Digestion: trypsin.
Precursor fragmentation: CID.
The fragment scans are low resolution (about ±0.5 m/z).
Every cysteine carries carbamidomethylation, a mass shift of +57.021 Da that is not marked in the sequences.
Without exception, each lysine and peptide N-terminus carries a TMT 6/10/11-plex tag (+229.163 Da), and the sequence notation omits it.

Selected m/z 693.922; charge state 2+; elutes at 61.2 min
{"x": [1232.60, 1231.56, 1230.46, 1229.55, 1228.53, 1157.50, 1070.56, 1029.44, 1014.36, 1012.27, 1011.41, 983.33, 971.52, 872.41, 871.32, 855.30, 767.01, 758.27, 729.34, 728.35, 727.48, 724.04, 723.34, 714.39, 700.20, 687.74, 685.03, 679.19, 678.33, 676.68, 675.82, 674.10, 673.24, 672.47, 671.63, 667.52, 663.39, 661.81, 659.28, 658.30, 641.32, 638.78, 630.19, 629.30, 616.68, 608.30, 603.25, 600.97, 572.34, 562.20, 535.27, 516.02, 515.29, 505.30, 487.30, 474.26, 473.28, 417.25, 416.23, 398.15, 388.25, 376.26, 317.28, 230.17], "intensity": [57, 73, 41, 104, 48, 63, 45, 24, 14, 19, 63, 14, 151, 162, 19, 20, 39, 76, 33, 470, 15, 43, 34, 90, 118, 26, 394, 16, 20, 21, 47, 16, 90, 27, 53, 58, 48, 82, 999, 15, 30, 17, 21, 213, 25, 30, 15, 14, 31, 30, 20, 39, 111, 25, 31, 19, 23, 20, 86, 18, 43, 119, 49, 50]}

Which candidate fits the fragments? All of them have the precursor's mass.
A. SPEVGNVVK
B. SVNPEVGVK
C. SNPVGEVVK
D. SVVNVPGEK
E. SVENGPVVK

D: SVVNVPGEK. Matched b and y ion counts: 5 for A, 7 for B, 4 for C, 14 for D and 9 for E.

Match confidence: almost certain, 99%
Identified fragments: y1 (376.26) | y2 (505.30) | y3 (562.20) | y4 (659.28) | y6 (872.41) | y7 (971.52) | y8 (1070.56) | b2 (416.23) | b3 (515.29) | b4 (629.30) | b5 (728.35) | b8 (1011.41) | y4-H2O (641.32) | b2-H2O (398.15) | a2 (388.25) | precursor-H2O^2 (685.03) | b2 isotope (417.25) | b4 isotope (630.19) | b5 isotope (729.34) | b8 isotope (1012.27)